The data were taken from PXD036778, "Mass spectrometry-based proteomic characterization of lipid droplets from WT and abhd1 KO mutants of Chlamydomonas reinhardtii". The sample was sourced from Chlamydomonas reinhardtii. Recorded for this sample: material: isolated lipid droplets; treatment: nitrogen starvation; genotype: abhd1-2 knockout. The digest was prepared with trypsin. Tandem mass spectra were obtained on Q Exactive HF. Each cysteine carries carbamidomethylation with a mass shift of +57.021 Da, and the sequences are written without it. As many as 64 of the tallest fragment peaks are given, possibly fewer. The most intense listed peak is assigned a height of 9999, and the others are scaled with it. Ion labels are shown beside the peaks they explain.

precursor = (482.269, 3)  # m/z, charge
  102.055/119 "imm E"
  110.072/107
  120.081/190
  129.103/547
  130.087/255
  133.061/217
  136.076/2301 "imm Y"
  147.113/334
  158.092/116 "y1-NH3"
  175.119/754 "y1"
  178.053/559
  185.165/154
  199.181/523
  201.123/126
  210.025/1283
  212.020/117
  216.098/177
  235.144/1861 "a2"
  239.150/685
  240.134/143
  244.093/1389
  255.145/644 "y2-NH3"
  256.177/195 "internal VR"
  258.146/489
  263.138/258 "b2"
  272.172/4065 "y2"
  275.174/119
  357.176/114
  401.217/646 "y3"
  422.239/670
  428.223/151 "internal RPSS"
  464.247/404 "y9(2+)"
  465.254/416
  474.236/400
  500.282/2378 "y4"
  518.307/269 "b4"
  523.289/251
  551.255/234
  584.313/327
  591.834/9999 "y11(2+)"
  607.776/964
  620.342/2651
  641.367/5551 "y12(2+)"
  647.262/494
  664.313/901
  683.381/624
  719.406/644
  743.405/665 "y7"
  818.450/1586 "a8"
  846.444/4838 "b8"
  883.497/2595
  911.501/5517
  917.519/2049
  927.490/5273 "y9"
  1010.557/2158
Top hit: YVVRPSSGVVEPR
P(correct): 99%
Also possible: none
Mods: none | Calculated monoisotopic mass: 1443.7834 Da | Matched intensity: 60% | Bond coverage: 9 of 12 | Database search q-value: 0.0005 | Organism: Chlamydomonas reinhardtii | Observed mass: 1443.785 Da | Residues the ladder does not order: V3-R4, P5-S6, S7-G8